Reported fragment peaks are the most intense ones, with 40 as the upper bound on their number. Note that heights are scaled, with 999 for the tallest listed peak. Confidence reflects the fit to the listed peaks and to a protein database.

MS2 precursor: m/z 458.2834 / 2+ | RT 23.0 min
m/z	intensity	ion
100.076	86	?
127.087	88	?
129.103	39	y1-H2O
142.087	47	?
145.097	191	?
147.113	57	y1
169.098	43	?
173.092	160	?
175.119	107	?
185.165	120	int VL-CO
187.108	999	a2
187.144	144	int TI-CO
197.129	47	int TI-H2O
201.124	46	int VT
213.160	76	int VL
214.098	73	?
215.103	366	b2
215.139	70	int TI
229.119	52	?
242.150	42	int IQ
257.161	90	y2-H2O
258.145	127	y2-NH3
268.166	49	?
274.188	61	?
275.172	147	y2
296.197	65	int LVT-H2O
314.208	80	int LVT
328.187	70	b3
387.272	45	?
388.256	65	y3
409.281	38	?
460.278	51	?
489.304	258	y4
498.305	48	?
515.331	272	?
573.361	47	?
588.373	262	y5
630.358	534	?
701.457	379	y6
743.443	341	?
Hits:
1) DVLVTIQK (90%)
Molecular formula: C41H74N10O13; Theoretical neutral mass: 914.5437 Da; Protein match: Putative copper efflux ATPase (copA2, Q8RNQ3); Taxon: Legionella pneumophila; Measured neutral mass: 914.552 Da; Specificity: one end was not made by the enzyme; Order not fixed by the main ion series: D1-V2

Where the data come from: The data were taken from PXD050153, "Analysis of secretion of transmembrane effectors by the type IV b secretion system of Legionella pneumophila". The analysed material came from Legionella pneumophila. The enzyme used for digestion was trypsin. The mass spectrometer used was Q Exactive, with HCD as the fragmentation method.